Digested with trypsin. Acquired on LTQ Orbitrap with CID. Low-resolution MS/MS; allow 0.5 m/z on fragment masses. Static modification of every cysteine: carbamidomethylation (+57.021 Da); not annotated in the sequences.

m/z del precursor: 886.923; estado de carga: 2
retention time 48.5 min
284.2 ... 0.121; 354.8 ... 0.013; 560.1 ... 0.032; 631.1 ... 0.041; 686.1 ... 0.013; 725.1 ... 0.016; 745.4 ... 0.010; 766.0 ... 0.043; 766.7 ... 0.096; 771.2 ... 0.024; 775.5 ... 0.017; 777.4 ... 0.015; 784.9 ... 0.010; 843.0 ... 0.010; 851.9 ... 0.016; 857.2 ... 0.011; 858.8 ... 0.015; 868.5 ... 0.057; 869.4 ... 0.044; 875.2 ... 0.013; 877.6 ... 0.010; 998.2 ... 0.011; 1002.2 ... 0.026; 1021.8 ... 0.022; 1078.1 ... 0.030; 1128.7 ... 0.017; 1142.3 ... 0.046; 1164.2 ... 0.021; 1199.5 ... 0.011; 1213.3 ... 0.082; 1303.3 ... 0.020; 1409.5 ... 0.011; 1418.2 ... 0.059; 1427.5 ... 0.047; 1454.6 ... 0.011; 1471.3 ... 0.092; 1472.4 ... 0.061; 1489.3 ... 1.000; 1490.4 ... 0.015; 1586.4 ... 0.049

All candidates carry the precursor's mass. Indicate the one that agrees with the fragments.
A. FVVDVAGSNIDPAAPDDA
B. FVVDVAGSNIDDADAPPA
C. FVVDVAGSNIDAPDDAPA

B

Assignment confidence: high
Peak annotations: 284.2 -> y3+, 560.1 -> b5+, 631.1 -> b6+, 771.2 -> y8+, 1002.2 -> b10+, 1142.3 -> y12+, 1213.3 -> y13+, 1427.5 -> y15+, 1471.3 -> b15-H2O+, 1489.3 -> b15+, 1490.4 -> b15+ isotope, 1586.4 -> b16+